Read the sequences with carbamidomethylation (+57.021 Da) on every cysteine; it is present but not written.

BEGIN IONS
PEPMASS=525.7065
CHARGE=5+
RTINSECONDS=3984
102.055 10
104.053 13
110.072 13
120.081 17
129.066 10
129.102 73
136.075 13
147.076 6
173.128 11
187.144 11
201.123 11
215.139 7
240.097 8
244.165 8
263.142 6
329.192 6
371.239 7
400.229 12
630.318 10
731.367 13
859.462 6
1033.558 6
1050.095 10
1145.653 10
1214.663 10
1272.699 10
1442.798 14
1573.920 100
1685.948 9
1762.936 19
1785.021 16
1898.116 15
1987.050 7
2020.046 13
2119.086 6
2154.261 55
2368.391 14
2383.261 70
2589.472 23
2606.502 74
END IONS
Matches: {"QQTIAGKIVSKQKLELKTTEAGPR": 0.90}
Mods: none
Calculated monoisotopic mass: 2623.5021 Da
Precursor mass error: -2.3 ppm
Matched intensity: 25%
Bond coverage: 11 of 23
Organism: Mus musculus
Neutral mass: 2623.496 Da
Order not fixed by the main ion series: T3-I4, A5-K7, S10-K13, L14-L16, T19-E20, G22-R24
Peak identities: 102.055: immonium E; 240.097: b2-NH3; 329.192: y3; 400.229: y4; 630.318: y6; 731.367: y7; 859.462: y8; 1214.663: y11; 1685.948: y15; 1785.021: y16; 1898.116: y17; 2154.261: y20; 2368.391: y22

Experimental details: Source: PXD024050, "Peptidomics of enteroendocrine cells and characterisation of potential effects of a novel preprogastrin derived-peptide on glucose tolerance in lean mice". Species: Mus musculus. There was no protease digestion in this experiment. The instrument in this experiment was Q Exactive.